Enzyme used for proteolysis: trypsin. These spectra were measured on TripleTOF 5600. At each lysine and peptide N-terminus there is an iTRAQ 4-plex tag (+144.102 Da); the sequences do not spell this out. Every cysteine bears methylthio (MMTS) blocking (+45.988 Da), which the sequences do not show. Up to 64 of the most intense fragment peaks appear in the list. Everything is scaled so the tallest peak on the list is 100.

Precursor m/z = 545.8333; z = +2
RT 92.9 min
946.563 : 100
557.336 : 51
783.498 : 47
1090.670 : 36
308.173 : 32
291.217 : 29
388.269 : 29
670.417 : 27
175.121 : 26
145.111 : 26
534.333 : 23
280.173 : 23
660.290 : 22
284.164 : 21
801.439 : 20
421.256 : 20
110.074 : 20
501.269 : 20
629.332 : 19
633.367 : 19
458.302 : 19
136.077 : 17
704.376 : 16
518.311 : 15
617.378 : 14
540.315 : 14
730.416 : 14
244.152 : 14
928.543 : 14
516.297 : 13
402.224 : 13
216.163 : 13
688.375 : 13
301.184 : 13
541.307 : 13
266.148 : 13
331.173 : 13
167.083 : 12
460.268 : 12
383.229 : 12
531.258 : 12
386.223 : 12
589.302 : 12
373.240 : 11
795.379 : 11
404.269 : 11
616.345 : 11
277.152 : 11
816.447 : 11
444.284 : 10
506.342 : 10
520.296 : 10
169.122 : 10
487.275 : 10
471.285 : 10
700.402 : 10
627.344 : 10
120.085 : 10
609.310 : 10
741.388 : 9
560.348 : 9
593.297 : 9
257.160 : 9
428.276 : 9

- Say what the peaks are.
  175.12: y1 +R; 557.34: y5; 670.42: y6 +L; 783.50: y7 +L; 308.17: b1 +Y; 421.26: b2 +L; 534.33: b3 +L; 257.16: y2-NH3; 540.32: y5-NH3; 700.40: b5-H2O; 280.17: a1; 506.34: a3; 1090.67: precursor; 136.08: immonium Y

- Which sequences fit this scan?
  YLLPSVVR - 0.98

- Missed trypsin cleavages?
  No.

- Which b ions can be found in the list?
  b1, b2 and b3.

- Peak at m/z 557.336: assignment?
  m/z 557.336 is due to y5, that is, the last 5 residues (PSVVR), charge 1+.

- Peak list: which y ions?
  y1, y5, y6 and y7.